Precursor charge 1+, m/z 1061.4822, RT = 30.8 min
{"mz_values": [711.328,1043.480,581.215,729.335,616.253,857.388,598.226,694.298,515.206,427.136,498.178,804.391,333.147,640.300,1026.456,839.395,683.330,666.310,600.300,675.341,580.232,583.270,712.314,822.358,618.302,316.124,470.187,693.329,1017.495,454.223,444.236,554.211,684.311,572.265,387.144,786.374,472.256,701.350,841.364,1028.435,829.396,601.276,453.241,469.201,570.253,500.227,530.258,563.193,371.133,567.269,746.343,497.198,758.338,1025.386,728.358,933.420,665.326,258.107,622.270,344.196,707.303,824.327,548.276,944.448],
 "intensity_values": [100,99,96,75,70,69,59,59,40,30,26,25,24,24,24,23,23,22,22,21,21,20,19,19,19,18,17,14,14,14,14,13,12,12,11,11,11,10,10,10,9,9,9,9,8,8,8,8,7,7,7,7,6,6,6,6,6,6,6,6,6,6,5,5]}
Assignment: QEEGATIQW
Conf.: 99%
PTMs: none
Calculated mass: 1060.4825 Da
Precursor mass error: -7.2 ppm
Matched intensity: 51%
From protein: Probable ATP-dependent RNA helicase DDX52 (DDX52, Q9Y2R4)
Taxon: Homo sapiens
Neutral mass: 1060.475 Da
Residues whose order the peaks leave open: G4-A5
Annotated peaks: 333.147 (y2), 675.341 (y6), 804.391 (y7), 933.420 (y8), 258.107 (b2), 387.144 (b3), 515.206 (b5), 616.253 (b6), 729.335 (b7), 857.388 (b8), 530.258 (y4-NH3), 600.300 (y5-H2O), 786.374 (y7-H2O), 427.136 (b4-NH3), 497.198 (b5-H2O), 498.178 (b5-NH3), 711.328 (b7-H2O), 712.314 (b7-NH3), 839.395 (b8-H2O), 701.350 (a7), 829.396 (a8), 1043.480 (p-H2O)

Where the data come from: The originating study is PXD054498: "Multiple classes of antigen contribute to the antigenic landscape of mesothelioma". Material from Homo sapiens was analysed. The sample: material: pleural effusion cells; clinical group: epithelioid malignant pleural mesothelioma; extract: HLA class I peptides (W6/32 immunoprecipitation). There was no protease digestion in this experiment. Note that the instrument was Bruker Daltonics timsTOF series.